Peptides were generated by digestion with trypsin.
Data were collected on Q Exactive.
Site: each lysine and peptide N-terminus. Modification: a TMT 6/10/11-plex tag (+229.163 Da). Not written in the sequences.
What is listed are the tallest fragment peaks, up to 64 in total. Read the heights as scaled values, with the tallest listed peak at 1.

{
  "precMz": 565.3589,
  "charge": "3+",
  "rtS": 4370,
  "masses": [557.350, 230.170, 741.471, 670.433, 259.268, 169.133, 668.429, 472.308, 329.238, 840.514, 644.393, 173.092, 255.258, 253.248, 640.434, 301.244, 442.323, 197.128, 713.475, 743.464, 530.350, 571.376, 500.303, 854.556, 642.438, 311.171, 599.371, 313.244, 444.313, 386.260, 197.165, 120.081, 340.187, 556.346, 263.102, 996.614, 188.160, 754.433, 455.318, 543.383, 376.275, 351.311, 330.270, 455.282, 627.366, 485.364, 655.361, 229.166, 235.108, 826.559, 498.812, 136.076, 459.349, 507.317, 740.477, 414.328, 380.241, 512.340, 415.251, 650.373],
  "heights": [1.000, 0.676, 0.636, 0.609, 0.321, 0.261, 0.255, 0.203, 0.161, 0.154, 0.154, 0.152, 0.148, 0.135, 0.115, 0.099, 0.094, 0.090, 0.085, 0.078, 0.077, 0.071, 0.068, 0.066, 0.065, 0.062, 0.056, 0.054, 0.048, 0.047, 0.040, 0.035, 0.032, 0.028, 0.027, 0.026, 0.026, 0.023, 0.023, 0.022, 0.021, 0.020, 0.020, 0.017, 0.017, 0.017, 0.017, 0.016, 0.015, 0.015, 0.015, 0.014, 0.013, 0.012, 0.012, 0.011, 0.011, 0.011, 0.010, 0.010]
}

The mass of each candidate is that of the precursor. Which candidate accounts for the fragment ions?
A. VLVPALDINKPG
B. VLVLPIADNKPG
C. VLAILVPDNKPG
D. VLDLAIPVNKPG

Pick D, VLDLAIPVNKPG. Match counts for b and y ions: 5 for A, 5 for B, 5 for C and 11 for D.

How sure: near certain, 99%
Fragment matches:
557.35  b3
230.17  whole tag
741.47  b5
670.43  b4
169.13  internal-PV-CO
668.43  internal-PVNK
472.31  internal-NK
329.24  b1
840.51  y6
644.39  y4
173.09  y2
301.24  a1
442.32  b2
197.13  internal-PV
713.48  a5
743.46  y5
530.35  y3
571.38  internal-VNK
854.56  b6
642.44  a4
311.17  internal-PVN
444.31  internal-NK-CO
455.32  internal-KP
627.37  y4-NH3
826.56  a6
414.33  a2
512.34  y3-H2O